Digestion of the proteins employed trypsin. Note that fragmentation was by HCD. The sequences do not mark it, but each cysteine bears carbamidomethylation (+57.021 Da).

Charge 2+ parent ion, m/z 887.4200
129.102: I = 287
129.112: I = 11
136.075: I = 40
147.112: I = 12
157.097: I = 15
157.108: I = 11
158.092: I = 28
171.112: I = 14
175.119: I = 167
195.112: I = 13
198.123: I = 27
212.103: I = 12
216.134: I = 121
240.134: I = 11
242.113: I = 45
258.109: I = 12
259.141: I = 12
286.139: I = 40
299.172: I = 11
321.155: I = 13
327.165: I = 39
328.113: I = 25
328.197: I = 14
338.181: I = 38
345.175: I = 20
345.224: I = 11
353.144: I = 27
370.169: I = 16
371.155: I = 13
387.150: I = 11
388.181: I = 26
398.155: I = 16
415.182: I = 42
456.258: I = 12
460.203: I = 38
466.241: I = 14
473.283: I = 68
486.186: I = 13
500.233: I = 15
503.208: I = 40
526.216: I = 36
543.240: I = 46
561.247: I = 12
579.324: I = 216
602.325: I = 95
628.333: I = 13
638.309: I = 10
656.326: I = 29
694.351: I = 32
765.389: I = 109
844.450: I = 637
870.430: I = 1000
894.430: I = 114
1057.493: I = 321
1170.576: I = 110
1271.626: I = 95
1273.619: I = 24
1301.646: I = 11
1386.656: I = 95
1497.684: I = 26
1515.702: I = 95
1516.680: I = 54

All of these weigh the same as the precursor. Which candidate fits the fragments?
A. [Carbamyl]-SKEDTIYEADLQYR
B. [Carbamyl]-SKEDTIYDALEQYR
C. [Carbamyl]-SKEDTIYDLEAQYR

Best fit: A
b and y ion matches: 15 for A, 12 for B and 12 for C.

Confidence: very strong
Fragment matches:
175.12  y1
338.18  y2
466.24  y3
579.32  y4
694.35  y5
765.39  y6
894.43  y7
1057.49  y8
1170.58  y9
1271.63  y10
1386.66  y11
1515.70  y12
259.14  b2
388.18  b3
503.21  b4
157.11  y1-H2O
158.09  y1-NH3
321.16  y2-NH3
1497.68  y12-H2O
242.11  b2-NH3
370.17  b3-H2O
371.16  b3-NH3
486.19  b4-NH3
129.11  Imm-R
136.08  Imm-Y